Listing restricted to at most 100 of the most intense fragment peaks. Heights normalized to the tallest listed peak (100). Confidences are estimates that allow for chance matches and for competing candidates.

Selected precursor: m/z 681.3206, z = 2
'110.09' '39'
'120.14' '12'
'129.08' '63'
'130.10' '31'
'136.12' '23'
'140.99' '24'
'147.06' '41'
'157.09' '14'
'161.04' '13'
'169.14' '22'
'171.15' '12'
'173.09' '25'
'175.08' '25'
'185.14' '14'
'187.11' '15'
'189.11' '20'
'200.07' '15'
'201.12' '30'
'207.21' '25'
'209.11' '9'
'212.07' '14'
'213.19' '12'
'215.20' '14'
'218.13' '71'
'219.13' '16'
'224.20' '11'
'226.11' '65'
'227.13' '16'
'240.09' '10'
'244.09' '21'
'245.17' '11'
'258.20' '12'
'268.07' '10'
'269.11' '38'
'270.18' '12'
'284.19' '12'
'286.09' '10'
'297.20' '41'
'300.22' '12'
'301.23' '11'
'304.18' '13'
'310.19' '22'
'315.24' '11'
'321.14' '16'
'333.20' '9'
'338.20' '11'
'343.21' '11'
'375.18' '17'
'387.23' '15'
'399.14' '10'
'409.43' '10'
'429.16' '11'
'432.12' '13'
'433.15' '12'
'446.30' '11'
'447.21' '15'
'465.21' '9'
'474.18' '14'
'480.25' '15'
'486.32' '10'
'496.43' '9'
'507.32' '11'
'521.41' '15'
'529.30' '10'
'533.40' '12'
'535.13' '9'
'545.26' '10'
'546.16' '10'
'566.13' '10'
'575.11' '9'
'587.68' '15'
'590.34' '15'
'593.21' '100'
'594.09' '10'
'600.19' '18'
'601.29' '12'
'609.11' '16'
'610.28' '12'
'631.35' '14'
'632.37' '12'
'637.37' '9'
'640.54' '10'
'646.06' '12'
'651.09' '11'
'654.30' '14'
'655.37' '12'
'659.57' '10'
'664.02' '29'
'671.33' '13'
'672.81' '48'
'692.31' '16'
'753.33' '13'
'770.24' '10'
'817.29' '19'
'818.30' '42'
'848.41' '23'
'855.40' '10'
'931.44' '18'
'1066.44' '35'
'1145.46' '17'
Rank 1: TSDQLHAEFDAK
Confidence: 99%
Chemical formula: C58H88N16O22; Precursor mass error: +0.5 ppm; Residues the ladder does not order: T1-S2, H6-A7
Ion assignments: 110.09 is imm. H, 120.14 is imm. F, 129.08 is y1-H2O, 147.06 is y1, 161.04 is a2, 171.15 is b2-H2O, 189.11 is b2, 200.07 is y2-H2O, 201.12 is y2-NH3, 218.13 is y2, 286.09 is b3-H2O, 304.18 is b3, 333.20 is y3, 432.12 is b4, 480.25 is y4, 545.26 is b5, 609.11 is y5, 753.33 is b7, 817.29 is y7

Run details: Taxon: Salmonella phage SPN3US. Sample conditions: material: cells; medium: M9CA medium with glucose. Digestion of the proteins employed trypsin. Acquisition was done on Orbitrap Fusion Lumos. MS2 resolution: low (0.5 m/z tolerance).